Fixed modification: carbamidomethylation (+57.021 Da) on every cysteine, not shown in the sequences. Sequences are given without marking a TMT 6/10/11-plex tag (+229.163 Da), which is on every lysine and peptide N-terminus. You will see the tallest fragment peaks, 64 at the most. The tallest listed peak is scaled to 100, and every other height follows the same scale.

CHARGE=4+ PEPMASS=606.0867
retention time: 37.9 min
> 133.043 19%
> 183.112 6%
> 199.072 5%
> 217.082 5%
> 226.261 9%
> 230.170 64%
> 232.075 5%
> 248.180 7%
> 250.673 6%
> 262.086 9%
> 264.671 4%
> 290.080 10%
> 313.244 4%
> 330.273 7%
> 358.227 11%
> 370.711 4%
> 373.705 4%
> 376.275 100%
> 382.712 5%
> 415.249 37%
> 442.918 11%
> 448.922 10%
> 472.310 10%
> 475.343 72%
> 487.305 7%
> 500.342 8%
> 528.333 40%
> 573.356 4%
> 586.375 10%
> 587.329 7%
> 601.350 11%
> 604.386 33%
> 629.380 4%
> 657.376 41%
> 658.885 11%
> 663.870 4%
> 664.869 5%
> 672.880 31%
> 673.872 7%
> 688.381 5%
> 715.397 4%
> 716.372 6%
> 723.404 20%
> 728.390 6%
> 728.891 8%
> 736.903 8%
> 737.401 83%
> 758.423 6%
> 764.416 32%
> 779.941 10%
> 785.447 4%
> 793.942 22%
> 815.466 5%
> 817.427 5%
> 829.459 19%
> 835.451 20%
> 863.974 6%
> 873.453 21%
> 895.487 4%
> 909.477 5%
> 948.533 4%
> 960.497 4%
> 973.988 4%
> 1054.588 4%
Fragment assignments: 376.275 [y1] | 737.401 [b9^2] | 475.343 [y2] | 230.170 [cleaved tag] | 657.376 [b4] | 528.333 [b3] | 415.249 [b2] | 604.386 [y3] | 764.416 [y4] | 672.880 [b8^2] | 793.942 [b10^2] | 873.453 [b6] | 835.451 [y5] | 133.043 [immonium C(cam)] | 829.459 [b11^2] | 358.227 [b1] | 601.350 [int NKE] | 290.080 [int CE] | 586.375 [y3-18] | 472.310 [int NK] | 262.086 [int CE-28] | 500.342 [a3] | 728.891 [b9-17^2] | 487.305 [int KE] | 758.423 [b5] | 728.390 [b9-18^2] | 716.372 [int DNKE] | 232.075 [int AC] | 909.477 [b12^2] | 199.072 [int TD-18] | 217.082 [int TD] | 688.381 [int TDNK] | 382.712 [y4^2] | 629.380 [a4] | 948.533 [y6] | 663.870 [b8-18^2] | 373.705 [y4-18^2] | 973.988 [b13^2]
Best match: QGLETDNKELACEVK (prob. 0.99)
Mods: only the fixed ones; Elemental formula: C95[13C]12H180N23[15N]3O34S; Precursor error: -0.5 ppm; Matched intensity: 82%; Bonds covered: 13 of 14; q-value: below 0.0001; Source protein: Myosin-10 (MYH10, P35580); Location: 1227-1241; Precursor neutral mass: 2420.318 Da

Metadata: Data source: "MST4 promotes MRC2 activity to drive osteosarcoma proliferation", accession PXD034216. Sampled organism(s): Homo sapiens. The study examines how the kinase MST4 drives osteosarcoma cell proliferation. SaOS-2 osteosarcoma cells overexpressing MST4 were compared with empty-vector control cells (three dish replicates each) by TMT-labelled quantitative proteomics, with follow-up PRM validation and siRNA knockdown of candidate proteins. Recorded for this sample: strain: SaOS-2; material: osteosarcoma cells; tmt mix: MST4 overexpression and empty vector control, three replicates each. Proteolysis was carried out with trypsin. Setup: Orbitrap Fusion, HCD.